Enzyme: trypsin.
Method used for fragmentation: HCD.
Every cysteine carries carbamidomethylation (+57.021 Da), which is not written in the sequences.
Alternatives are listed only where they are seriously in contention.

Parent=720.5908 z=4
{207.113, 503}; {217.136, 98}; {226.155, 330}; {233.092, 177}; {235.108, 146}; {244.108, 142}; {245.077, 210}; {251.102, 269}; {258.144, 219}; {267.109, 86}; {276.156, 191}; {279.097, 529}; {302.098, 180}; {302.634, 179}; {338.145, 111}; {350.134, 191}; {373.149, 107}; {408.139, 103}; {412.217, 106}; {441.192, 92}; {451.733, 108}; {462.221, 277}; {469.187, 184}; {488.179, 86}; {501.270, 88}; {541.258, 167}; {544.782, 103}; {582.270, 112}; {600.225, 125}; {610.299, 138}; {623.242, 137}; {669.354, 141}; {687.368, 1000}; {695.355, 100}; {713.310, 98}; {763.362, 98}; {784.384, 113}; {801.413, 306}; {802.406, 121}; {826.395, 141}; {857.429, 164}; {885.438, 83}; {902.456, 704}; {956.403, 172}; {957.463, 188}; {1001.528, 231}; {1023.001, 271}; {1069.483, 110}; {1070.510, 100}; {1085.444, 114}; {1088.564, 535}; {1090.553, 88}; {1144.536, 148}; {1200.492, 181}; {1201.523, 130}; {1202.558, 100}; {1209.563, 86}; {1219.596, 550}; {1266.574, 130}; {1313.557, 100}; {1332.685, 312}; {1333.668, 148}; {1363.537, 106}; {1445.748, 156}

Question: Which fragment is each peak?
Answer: y2 276.156 | y4 462.221 | y6 687.368 | y7 801.413 | y8 902.456 | y8++ 451.733 | y9 1001.528 | y9++ 501.270 | y10 1088.564 | y10++ 544.782 | y11 1219.596 | y11++ 610.299 | y12 1332.685 | y13 1445.748 | y15++ 857.429 | y17++ 957.463 | y18++ 1023.001 | y20++ 1144.536 | y20+++ 763.362 | y22++ 1266.574 | b21++ 1209.563 | y2-H2O 258.144 | y6-H2O 669.354 | y7-NH3 784.384 | y8-NH3 885.438 | y11-NH3 1202.558 | internal AY-CO 207.113 | internal PK 226.155 | internal AY 235.108 | internal GW 244.108 | internal DE 245.077 | internal YD-CO 251.102 | internal EH 267.109 | internal YD 279.097 | internal DEG 302.098 | internal AEH 338.145 | internal AYD 350.134 | internal EGW 373.149 | internal YDE 408.139 | internal VTNP 412.217 | internal MAEH 469.187 | internal DEGW 488.179 | internal PKGEE 541.258

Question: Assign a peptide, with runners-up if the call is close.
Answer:
* IAYDEGWMAEHMLIMSVTNPKGEEK	0.99

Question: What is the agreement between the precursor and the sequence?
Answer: The m/z calculates to 720.5908, so the error is 0.0 ppm.